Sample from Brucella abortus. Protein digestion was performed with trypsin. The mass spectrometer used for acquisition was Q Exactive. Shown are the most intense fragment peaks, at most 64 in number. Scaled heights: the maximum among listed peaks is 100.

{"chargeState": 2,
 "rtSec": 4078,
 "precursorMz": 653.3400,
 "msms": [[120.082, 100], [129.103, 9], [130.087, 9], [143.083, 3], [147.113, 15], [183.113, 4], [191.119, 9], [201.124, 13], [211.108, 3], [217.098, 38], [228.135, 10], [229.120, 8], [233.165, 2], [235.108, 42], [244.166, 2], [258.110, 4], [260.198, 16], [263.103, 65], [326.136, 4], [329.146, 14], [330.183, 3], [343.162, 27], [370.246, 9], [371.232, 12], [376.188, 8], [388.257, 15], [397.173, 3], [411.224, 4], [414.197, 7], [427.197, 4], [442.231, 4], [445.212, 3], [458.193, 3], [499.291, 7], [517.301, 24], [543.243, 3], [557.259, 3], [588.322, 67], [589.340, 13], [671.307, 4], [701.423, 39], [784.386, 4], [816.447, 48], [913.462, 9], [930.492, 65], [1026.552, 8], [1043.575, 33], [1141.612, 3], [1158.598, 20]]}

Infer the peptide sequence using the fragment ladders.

The precursor ion (m/z 653.3400, charge 2+) has a neutral mass of 1304.665 Da.

y series, reading in from the C-terminus, initial value water plus a proton (19.018):
y1 147.113: +128.095 = K
y2 260.198: +113.085 = L/I
y3 388.257: +128.059 = Q
y4 517.301: +129.044 = E
y6 701.423: +184.122 = possibly A + L/I (order not shown)
y7 816.447: +115.024 = D
y8 930.492: +114.045 = N
y9 1043.575: +113.083 = L/I
y10 1158.598: +115.023 = D
The last y ion falls 147.07 short of MH+, which corresponds to F

b series read N-terminus first; origin at a proton (1.007):
b2 263.103: +262.096 = possibly D + F, or M + M (order not shown)
b3 376.188: +113.085 = L/I

Reading, N- to C-terminus: FDLND(184.122 Da)EQLK (unresolved stretches are given as masses). Any L could be I.

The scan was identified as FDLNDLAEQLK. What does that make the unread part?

The gap of 184.122 is LA, calculated 184.121.
Its calculated mass is 1304.661 Da, and the precursor gives 1304.665.

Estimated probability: 99%
Fragment matches: 120.082 is imm. F | 930.492 is y8 | 263.103 is b2 | 816.447 is y7 | 235.108 is a2 | 701.423 is y6 | 1043.575 is y9 | 343.162 is int(DLN) | 517.301 is y4 | 1158.598 is y10 | 260.198 is y2 | 147.113 is y1 | 388.257 is y3 | 329.146 is int(AEQ) | 201.124 is int(DL-CO) | 371.232 is y3-NH3 | 228.135 is int(LN) | 129.103 is y1-H2O | 913.462 is y8-NH3 | 370.246 is y3-H2O | 130.087 is y1-NH3 | 1026.552 is y9-NH3 | 229.120 is int(DL) | 376.188 is b3 | 499.291 is y4-H2O | 414.197 is int(NDLA) | 442.231 is int(LAEQ) | 258.110 is int(EQ) | 458.193 is int(DLND)